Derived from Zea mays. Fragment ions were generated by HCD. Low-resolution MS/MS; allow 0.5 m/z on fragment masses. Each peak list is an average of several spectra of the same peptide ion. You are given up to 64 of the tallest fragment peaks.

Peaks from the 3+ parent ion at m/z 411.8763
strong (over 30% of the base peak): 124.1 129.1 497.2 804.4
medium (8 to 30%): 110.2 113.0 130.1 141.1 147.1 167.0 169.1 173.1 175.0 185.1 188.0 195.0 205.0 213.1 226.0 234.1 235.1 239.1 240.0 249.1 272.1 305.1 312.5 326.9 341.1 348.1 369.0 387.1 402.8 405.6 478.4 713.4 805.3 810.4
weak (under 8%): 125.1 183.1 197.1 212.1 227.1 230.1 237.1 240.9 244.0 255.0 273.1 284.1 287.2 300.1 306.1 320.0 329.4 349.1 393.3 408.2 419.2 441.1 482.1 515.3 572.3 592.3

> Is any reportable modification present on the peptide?
Yes. Modification(s): oxidation on M2.

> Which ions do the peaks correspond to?
147.1 = y1 +K, 234.1 = y2 +S, 305.1 = y3 +A, 592.3 = y6 +SSI, 804.4 = y8 +PD, 402.8 = y8^2, 515.3 = y10^2 +PK, 205.0 = b2 +GM[+15.9949], 129.1 = y1-18, 287.2 = y3-18, 284.1 = b3-18, 805.3 = y8 13C

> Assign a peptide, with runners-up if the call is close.
GM[+15.9949]PKPDSSIASK
Confidence in the match: 99%

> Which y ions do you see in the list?
y1, y2, y3, y6, y8 and y10.

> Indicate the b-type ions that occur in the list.
b2.